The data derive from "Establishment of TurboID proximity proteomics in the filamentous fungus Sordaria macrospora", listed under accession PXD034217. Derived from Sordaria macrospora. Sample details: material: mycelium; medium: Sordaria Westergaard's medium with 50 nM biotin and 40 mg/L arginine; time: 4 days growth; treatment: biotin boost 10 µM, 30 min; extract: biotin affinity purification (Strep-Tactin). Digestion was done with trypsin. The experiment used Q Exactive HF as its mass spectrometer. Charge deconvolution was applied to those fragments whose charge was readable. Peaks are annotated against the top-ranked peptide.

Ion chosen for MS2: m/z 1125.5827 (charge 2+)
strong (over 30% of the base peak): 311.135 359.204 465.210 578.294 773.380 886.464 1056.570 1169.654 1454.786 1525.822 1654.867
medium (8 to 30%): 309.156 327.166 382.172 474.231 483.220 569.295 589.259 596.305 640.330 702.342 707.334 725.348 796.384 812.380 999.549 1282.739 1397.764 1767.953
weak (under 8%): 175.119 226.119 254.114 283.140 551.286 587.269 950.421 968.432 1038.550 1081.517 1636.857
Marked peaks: 175.119 is y1 +R; 359.204 is y3 +PS; 474.231 is y4 +D; 589.259 is y5 +D; 702.342 is y6 +L; 773.380 is y7 +A; 886.464 is y8 +L; 999.549 is y9 +I; 1056.570 is y10 +G; 1169.654 is y11 +L; 1282.739 is y12 +I; 1397.764 is y13 +D; 1454.786 is y14 +G; 1525.822 is y15 +A; 1654.867 is y16 +E; 1767.953 is y17 +L; 254.114 is b2 +(fo)-QP; 311.135 is b3 +G; 382.172 is b4 +A; 483.220 is b5 +T; 596.305 is b6 +L; 725.348 is b7 +E; 796.384 is b8 +A; 968.432 is b10 +GD; 1081.517 is b11 +I; 1038.550 is y10-H2O; 1636.857 is y16-H2O; 465.210 is b5-H2O; 578.294 is b6-H2O; 707.334 is b7-H2O; 950.421 is b10-H2O; 226.119 is a2; 283.140 is a3; 327.166 is PGAT internal; 569.295 is PGATLE internal
Top hit: (fo)-QPGATLEAGDILGILALDDPSR
Certainty: 90%
Precursor error: -1.4 ppm | Cleavages seen: 19 of 21 | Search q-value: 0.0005 | Protein: Biotin carboxylase (SMACR_09567, A0A8S8ZG96) | Precursor neutral mass: 2249.151 Da